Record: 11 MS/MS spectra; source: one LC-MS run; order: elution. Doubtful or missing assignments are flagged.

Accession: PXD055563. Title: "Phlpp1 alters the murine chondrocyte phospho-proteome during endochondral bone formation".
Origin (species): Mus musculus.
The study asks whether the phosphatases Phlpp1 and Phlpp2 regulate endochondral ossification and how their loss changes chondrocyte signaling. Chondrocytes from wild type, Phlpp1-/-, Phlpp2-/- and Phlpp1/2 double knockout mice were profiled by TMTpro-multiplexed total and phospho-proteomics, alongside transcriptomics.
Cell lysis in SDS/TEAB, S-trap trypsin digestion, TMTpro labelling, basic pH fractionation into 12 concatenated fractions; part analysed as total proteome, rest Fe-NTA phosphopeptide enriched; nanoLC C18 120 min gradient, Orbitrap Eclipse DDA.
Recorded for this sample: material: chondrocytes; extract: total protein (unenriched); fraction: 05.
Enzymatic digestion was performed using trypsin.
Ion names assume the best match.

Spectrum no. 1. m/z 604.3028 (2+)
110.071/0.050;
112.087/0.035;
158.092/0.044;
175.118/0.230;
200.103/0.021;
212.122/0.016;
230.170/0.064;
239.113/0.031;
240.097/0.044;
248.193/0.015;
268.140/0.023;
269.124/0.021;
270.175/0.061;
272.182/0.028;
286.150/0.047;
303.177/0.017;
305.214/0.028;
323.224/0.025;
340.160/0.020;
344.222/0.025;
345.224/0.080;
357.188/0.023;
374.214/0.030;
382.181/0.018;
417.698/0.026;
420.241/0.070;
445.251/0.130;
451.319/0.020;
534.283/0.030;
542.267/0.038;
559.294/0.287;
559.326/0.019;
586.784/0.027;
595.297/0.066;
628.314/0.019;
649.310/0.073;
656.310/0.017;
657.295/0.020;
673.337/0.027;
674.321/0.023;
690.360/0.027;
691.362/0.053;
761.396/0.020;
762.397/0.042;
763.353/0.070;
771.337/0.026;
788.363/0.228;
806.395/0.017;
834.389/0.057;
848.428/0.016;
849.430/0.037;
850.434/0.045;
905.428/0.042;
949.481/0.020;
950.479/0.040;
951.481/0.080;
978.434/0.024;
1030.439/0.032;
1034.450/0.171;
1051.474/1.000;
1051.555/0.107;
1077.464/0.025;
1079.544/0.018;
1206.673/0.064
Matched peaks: 175.12 -> y1, 303.18 -> y2, 374.21 -> y3, 445.25 -> y4, 559.29 -> y5, 674.32 -> y6, 788.36 -> y7, 420.24 -> b1, 534.28 -> b2, 649.31 -> b3, 763.35 -> b4, 834.39 -> b5, 905.43 -> b6, 158.09 -> y1-NH3, 286.15 -> y2-NH3, 357.19 -> y3-NH3, 542.27 -> y5-NH3, 657.30 -> y6-NH3, 771.34 -> y7-NH3, 806.40 -> a5, 595.30 -> parent-H2O^2, 112.09 -> imm. R-NH3, 305.21 -> tag ion
Best candidate: [TMTpro]-DNN[Deamidated]NAAQR (0.99)

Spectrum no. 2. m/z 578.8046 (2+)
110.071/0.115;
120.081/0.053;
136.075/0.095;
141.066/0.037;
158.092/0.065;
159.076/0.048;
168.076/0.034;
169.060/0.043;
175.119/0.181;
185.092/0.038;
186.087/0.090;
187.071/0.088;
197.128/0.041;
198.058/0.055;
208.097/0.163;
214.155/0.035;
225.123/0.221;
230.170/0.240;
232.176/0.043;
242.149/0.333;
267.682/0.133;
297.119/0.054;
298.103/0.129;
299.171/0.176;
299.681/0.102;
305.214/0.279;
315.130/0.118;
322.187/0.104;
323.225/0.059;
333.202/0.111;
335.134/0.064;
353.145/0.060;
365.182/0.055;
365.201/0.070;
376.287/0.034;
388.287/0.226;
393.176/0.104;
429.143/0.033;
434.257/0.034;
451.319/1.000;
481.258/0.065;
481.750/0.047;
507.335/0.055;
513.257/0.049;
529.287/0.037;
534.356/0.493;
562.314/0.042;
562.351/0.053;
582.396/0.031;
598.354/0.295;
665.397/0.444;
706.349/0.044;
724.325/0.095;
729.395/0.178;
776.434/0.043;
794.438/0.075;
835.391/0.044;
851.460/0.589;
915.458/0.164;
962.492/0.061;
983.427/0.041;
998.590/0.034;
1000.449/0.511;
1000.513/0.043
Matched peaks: 451.32 -> y1, 598.35 -> y2, 729.40 -> y3, 915.46 -> y5, 242.15 -> b2, 299.17 -> b3, 534.36 -> y2-CH4SO, 665.40 -> y3-CH4SO, 794.44 -> y4-CH4SO, 851.46 -> y5-CH4SO, 513.26 -> y6-H2O^2, 225.12 -> b2-NH3, 214.16 -> a2, 297.12 -> internal-QGE-H2O, 315.13 -> internal-QGE, 305.21 -> tag ion
Best candidate: LQGEMM[Oxidation]K[TMTpro] (0.99)
Source protein: Vesicle-associated membrane protein-associated protein A (Vapa, Q9WV55)

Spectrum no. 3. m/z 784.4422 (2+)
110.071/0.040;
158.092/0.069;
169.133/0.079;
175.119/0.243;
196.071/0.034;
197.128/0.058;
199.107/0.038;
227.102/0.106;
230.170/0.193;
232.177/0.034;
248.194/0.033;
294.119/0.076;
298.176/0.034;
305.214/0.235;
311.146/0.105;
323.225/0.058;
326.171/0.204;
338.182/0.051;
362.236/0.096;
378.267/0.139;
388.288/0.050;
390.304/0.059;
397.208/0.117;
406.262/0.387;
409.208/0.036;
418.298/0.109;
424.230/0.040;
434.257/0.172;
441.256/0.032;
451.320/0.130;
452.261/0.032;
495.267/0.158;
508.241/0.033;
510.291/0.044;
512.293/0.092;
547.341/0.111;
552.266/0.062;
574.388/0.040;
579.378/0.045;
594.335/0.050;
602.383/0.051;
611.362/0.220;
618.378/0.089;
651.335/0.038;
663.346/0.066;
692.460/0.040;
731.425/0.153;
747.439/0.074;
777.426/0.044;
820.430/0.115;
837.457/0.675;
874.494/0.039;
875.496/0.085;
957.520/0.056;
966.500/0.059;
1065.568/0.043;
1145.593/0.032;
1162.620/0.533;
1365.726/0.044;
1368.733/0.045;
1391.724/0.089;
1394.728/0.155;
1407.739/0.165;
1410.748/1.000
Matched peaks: 175.12 -> y1, 441.26 -> y3, 512.29 -> y4, 611.36 -> y5, 837.46 -> y7, 966.50 -> y8, 1065.57 -> y9, 1162.62 -> y10, 406.26 -> b1, 602.38 -> b3, 731.43 -> b4, 957.52 -> b6, 158.09 -> y1-NH3, 311.15 -> y2-NH3, 424.23 -> y3-NH3, 495.27 -> y4-NH3, 594.34 -> y5-NH3, 820.43 -> y7-NH3, 1145.59 -> y10-NH3, 378.27 -> a1, 574.39 -> a3, 169.13 -> internal-PV-CO, 197.13 -> internal-PV, 199.11 -> internal-EP-CO, 227.10 -> internal-EP, 326.17 -> internal-PVE, 338.18 -> internal-AIH[Oxidation], 397.21 -> internal-PEVA, 510.29 -> internal-PEVAI, 552.27 -> internal-PVEPE, 651.34 -> internal-PVEPEV, 663.35 -> internal-PEVAIH[Oxidation], 110.07 -> imm. H, 305.21 -> tag ion
Best candidate: [TMTpro]-TPVEPEVAIH[Oxidation]R (0.75)

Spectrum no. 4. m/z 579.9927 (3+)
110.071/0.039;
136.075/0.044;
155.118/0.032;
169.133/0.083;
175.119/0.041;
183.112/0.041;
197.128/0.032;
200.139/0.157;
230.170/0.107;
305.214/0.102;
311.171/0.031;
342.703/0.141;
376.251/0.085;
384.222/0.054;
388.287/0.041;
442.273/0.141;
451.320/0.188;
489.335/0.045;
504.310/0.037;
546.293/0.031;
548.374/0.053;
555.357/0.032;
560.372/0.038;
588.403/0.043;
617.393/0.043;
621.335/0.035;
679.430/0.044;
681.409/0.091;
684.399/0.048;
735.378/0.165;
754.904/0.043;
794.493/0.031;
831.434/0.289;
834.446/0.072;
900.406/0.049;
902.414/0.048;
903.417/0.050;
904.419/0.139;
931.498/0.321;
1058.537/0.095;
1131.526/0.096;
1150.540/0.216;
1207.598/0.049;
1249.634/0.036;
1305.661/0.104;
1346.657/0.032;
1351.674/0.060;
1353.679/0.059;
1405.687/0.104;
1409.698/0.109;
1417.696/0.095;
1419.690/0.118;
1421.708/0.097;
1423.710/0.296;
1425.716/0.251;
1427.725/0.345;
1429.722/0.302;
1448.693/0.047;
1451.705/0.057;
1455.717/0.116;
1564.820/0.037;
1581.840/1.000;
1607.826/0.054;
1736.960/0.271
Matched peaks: 451.32 -> y1, 1249.63 -> y9, 376.25 -> b1, 489.34 -> b2, 560.37 -> b3, 136.08 -> imm. Y, 305.21 -> tag ion
Best candidate: [TMTpro]-ALAAAGYDVEK[TMTpro] plus a sodium ion in place of a proton (+21.982 Da), site not determined (0.25)

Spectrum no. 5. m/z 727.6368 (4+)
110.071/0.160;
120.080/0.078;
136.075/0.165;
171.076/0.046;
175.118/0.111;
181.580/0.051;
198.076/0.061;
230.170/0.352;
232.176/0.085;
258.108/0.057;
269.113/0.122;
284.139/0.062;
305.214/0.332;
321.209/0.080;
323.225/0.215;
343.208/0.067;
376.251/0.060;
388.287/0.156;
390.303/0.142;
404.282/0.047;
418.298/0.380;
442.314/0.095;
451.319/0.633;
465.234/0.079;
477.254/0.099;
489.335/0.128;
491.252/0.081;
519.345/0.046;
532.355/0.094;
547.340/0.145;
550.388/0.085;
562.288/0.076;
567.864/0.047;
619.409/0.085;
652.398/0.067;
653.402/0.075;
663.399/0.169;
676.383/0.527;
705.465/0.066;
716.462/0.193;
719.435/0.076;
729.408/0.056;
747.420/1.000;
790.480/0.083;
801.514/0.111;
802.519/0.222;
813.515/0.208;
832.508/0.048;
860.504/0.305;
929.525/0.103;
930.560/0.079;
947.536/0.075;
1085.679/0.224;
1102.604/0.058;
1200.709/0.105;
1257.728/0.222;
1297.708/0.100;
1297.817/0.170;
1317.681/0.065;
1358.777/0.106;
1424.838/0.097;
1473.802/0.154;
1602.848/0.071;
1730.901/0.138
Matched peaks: 451.32 -> y1, 442.31 -> y2^2, 1085.68 -> y4, 1200.71 -> y5, 1257.73 -> y6, 1358.78 -> y7, 1473.80 -> y8, 1602.85 -> y9, 1730.90 -> y11, 418.30 -> b1, 547.34 -> b2, 676.38 -> b3, 747.42 -> b4, 860.50 -> b5, 947.54 -> b6, 729.41 -> b4-H2O, 929.53 -> b6-H2O, 390.30 -> a1, 519.35 -> a2, 832.51 -> a5, 258.11 -> internal-EGA, 305.21 -> tag ion
Best candidate: [TMTpro]-LEEALSTEGAEDTGN[Deamidated]SDK[TMTpro]K[TMTpro] (0.99)
Source protein: Protein phosphatase 1G (Ppm1g, Q61074)

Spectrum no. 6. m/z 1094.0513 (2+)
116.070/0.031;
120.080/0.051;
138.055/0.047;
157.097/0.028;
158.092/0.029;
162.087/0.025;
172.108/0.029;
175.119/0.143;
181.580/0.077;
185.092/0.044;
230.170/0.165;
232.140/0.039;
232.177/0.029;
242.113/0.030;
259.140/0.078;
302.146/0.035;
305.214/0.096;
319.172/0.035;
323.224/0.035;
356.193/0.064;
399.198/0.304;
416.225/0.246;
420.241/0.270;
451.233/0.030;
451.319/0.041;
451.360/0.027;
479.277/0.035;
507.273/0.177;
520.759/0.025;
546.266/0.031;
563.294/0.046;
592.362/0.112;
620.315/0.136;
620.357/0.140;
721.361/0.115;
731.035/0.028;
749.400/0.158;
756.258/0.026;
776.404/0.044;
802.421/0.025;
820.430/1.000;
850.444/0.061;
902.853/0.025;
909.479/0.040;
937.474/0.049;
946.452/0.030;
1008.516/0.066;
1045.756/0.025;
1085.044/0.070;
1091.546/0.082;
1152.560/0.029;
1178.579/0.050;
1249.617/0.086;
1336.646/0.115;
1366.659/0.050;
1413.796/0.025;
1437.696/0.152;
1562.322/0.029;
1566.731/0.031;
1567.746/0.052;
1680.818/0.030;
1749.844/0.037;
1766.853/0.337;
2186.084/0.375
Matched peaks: 175.12 -> y1, 232.14 -> y2, 319.17 -> y3, 416.23 -> y4, 563.29 -> y5, 620.32 -> y6, 721.36 -> y7, 820.43 -> y8, 1091.55 -> y11, 1178.58 -> y12, 1249.62 -> y13, 1336.65 -> y14, 1437.70 -> y15, 1566.73 -> y16, 1766.85 -> y18, 420.24 -> b1, 507.27 -> b2, 620.36 -> b3, 749.40 -> b4, 850.44 -> b5, 937.47 -> b6, 1008.52 -> b7, 1152.56 -> b9, 1366.66 -> b11, 158.09 -> y1-NH3, 302.15 -> y3-NH3, 399.20 -> y4-NH3, 546.27 -> y5-NH3, 802.42 -> y8-H2O, 479.28 -> a2, 592.36 -> a3, 909.48 -> a6, 2186.08 -> parent, 157.10 -> internal-GV, 185.09 -> internal-PS, 242.11 -> internal-PSG, 120.08 -> imm. F, 305.21 -> tag ion, 1567.75 -> y16+i
Best candidate: [TMTpro]-DSLETSASGVDVTGFPSGR isolated at M+1 (0.99)
Source protein: Aggrecan core protein (Acan, Q61282)

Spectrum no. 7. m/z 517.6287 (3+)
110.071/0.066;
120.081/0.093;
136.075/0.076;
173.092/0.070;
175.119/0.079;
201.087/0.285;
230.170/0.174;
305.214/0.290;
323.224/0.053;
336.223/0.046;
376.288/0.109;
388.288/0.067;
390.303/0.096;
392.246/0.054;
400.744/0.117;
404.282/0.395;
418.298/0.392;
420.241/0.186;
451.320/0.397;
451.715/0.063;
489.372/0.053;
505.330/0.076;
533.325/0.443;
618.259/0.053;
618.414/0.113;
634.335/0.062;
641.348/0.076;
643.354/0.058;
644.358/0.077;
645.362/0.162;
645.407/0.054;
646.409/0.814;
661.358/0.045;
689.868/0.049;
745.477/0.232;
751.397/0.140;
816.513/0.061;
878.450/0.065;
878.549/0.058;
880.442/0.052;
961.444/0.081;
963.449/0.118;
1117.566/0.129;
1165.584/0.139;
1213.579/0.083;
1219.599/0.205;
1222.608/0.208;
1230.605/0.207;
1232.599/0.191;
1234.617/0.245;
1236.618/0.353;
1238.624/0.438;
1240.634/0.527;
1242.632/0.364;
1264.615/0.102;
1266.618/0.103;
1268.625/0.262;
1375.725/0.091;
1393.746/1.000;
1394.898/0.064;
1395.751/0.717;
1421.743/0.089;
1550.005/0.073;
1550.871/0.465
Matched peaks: none made
Best candidate: unassigned

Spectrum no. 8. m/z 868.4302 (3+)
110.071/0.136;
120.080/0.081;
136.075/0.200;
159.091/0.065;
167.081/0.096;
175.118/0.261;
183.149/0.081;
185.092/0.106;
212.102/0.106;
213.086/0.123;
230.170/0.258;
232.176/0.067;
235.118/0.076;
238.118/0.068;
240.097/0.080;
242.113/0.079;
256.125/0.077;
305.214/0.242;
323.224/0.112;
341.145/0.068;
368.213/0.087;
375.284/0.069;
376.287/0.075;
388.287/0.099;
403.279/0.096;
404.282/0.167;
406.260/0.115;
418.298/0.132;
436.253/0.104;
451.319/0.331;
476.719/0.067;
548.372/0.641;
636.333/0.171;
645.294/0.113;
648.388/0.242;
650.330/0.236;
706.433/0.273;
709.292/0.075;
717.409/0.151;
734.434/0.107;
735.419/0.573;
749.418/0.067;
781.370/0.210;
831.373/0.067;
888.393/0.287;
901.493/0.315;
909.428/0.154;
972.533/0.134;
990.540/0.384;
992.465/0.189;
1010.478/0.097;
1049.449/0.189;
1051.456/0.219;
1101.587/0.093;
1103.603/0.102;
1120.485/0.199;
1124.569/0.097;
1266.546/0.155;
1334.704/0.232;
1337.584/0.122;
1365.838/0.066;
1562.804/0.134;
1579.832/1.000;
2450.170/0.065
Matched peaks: 175.12 -> y1, 436.25 -> b1, 636.33 -> b3, 749.42 -> b4, 650.33 -> b9^2, 110.07 -> imm. H, 136.08 -> imm. Y, 305.21 -> tag ion
Best candidate: [TMTpro]-MAELGLNEHHQDEVINYMR (0.40)

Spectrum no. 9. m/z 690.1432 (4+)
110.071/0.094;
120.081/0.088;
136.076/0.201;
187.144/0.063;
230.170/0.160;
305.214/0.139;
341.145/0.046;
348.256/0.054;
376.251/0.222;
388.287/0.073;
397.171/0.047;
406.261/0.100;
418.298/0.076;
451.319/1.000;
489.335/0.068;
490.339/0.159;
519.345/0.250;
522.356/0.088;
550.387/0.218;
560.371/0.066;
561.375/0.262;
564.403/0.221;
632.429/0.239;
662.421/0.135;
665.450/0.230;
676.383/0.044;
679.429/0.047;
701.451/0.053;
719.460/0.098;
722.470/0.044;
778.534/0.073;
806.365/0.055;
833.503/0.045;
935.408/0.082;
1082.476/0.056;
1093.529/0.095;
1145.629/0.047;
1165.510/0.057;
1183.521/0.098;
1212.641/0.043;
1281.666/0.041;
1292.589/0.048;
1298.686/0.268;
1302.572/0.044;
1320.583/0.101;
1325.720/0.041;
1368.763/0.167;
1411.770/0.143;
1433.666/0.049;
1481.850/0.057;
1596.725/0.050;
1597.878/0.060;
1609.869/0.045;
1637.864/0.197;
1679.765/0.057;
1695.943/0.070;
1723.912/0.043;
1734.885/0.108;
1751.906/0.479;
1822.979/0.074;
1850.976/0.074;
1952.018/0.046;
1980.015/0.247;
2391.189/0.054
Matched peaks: 451.32 -> y1, 564.40 -> y2, 665.45 -> y3, 778.53 -> y4, 1695.94 -> y12, 406.26 -> b1, 519.35 -> b2, 632.43 -> b3, 719.46 -> b4, 833.50 -> b5, 1298.69 -> b9, 1411.77 -> b10, 1637.86 -> b12, 1751.91 -> b13, 1850.98 -> b14, 1980.02 -> b15, 701.45 -> b4-H2O, 1281.67 -> b9-NH3, 1734.89 -> b13-NH3, 1609.87 -> a12, 1723.91 -> a13, 1822.98 -> a14, 1952.02 -> a15, 341.15 -> internal-PEN, 305.21 -> tag ion
Best candidate: [TMTpro]-TILSNQTVDIPENVEITLK[TMTpro] + a sodium ion in place of a proton (+21.982 Da) (site open) (0.90)

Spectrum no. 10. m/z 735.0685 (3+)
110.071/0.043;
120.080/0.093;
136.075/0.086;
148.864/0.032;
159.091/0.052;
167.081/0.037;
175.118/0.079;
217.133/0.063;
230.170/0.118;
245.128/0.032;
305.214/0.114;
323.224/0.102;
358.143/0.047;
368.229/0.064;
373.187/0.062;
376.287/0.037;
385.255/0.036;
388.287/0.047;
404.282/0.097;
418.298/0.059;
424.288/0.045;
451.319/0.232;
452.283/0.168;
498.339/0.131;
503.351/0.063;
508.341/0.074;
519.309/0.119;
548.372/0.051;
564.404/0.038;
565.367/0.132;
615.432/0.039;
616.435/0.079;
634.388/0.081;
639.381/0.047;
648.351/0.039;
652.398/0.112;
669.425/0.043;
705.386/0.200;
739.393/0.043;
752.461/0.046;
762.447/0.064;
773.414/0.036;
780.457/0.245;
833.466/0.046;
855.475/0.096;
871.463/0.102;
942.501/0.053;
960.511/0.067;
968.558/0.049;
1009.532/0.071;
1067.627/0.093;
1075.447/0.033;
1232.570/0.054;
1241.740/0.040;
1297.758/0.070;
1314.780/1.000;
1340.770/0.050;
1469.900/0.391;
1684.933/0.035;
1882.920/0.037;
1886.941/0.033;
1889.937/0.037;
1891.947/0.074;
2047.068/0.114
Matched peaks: 451.32 -> y1, 1232.57 -> b8, 120.08 -> imm. F, 136.08 -> imm. Y, 305.21 -> tag ion
Best candidate: [TMTpro]-NYIVEDGDIIFFK[TMTpro] plus a sodium ion in place of a proton (+21.982 Da), site not determined (0.25)

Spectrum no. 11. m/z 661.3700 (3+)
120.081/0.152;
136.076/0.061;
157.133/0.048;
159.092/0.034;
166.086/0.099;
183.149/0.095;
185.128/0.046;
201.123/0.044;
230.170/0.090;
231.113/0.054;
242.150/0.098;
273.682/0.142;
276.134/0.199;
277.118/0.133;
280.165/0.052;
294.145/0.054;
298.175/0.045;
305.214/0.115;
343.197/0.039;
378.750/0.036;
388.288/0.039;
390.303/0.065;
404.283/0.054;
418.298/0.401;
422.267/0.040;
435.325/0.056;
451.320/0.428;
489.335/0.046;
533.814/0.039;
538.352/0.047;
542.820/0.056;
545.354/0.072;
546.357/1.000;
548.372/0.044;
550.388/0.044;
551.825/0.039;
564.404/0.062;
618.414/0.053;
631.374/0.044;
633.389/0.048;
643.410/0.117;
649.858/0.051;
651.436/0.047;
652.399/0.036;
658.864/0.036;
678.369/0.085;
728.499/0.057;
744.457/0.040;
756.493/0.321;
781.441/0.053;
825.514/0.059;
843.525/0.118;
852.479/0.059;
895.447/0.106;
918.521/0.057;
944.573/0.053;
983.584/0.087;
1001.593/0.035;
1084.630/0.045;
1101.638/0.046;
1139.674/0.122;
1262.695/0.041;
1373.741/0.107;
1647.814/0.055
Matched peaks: 166.09 -> y1, 294.15 -> y2, 418.30 -> b1, 546.36 -> b2, 643.41 -> b3, 756.49 -> b4, 843.53 -> b5, 944.57 -> b6, 1001.59 -> b7, 276.13 -> y2-H2O, 277.12 -> y2-NH3, 825.51 -> b5-H2O, 983.58 -> b7-H2O, 1084.63 -> b8-H2O, 1373.74 -> b11-H2O, 390.30 -> a1, 728.50 -> a4, 157.13 -> internal-LA-CO, 185.13 -> internal-LA, 201.12 -> internal-LS, 242.15 -> internal-LQ, 280.17 -> internal-PLS-H2O, 298.18 -> internal-PLS, 343.20 -> internal-TGLA, 120.08 -> imm. F, 305.21 -> tag ion
Best candidate: [TMTpro]-IQPLSTGTMTGLALQF (0.99)
Source protein: Matrilin-1 (Matn1, P51942)
Specificity: one end was not made by the enzyme